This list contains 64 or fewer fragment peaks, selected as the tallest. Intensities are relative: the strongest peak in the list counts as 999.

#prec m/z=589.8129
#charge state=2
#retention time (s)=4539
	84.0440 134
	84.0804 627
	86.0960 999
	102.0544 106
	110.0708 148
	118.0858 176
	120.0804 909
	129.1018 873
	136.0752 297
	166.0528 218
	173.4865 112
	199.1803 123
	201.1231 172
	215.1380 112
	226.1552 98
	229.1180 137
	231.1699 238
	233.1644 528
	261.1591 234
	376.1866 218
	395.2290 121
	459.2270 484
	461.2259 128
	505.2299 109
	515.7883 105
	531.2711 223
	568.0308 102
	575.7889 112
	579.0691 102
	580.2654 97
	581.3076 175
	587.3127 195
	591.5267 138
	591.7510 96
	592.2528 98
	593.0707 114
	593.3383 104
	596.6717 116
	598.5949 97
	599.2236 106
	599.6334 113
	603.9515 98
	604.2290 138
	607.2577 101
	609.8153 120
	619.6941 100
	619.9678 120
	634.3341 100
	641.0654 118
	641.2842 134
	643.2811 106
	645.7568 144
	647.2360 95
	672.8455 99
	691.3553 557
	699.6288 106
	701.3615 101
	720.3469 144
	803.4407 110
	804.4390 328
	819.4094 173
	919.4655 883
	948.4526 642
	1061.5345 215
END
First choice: KMAEM(+15.99)LVELV - 65%; alternatively KM(+15.99)AEMLVELV - 35%
Same sequence; the site is what is uncertain.
Neutral mass: 1177.611 Da
Fragment ions under the best match:
118.0858  y1
231.1699  y2
607.2577  b5
720.3469  b6
819.4094  b7
948.4526  b8
1061.5345  b9
531.2711  b9^2+
84.0440  E-H2O immonium
84.0804  K-NH3 immonium
86.0960  L/I immonium
102.0544  E immonium

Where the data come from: Species sampled: Homo sapiens. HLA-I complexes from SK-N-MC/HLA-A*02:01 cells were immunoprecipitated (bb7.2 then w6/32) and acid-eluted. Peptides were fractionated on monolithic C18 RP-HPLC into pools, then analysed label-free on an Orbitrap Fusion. Sample conditions: run type: fraction series; strain: SK-N-MC expressing HLA-A*02:01; material: cells; health: Ewing sarcoma; treatment: interferon gamma; dose: 100 IU/mL; time: 24 h; extract: HLA class I peptides (bb7.2 immunoprecipitation); fraction: 5. The spectra come from peptides that were not subjected to protease digestion. The peptide ions were fragmented by HCD; the mass spectrometer was Orbitrap Fusion.